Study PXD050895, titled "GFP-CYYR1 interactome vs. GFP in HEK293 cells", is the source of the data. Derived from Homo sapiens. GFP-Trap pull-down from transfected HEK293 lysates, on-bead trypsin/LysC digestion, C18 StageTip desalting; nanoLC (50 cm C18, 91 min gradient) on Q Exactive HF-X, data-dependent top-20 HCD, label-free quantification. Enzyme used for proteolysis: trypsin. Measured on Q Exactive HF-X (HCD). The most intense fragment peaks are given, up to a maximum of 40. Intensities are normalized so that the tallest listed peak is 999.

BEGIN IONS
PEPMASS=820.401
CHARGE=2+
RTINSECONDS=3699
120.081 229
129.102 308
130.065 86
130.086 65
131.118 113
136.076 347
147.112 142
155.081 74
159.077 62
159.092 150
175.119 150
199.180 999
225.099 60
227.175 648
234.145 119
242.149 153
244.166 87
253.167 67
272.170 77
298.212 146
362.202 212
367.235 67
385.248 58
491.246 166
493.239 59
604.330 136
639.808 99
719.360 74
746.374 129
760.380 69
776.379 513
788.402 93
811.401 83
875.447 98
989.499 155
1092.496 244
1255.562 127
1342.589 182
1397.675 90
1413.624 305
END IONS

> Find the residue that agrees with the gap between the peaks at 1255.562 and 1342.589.
Peak-to-peak difference 87.027; matches serine (S), residue mass 87.032.

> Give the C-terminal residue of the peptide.
Lysine, written K.

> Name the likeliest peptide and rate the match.
LIASYCNVGDIEGASK
Confidence: secure, 99%
Also possible: none close

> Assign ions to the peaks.
y1+: 147.11
y2+: 234.15
y4+: 362.20
y5+: 491.25
y6+: 604.33
y7+: 719.36
y8+: 776.38
y9+: 875.45
y10+: 989.50
y11+: 1092.50
y12+: 1255.56
y13+: 1342.59
y14+: 1413.62
b2+: 227.18
b3+: 298.21
b4+: 385.25
y1-H2O+: 129.10
y1-NH3+: 130.09
b4-H2O+: 367.24
a2+: 199.18
precursor-H2O++: 811.40
internal AS: 159.08
imm Y: 136.08

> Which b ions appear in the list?
b2, b3 and b4.

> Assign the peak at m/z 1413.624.
At m/z 1413.624: y14+, corresponding to the last 14 residues (ASYCNVGDIEGASK), charge 1+.

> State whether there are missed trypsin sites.
Zero missed sites.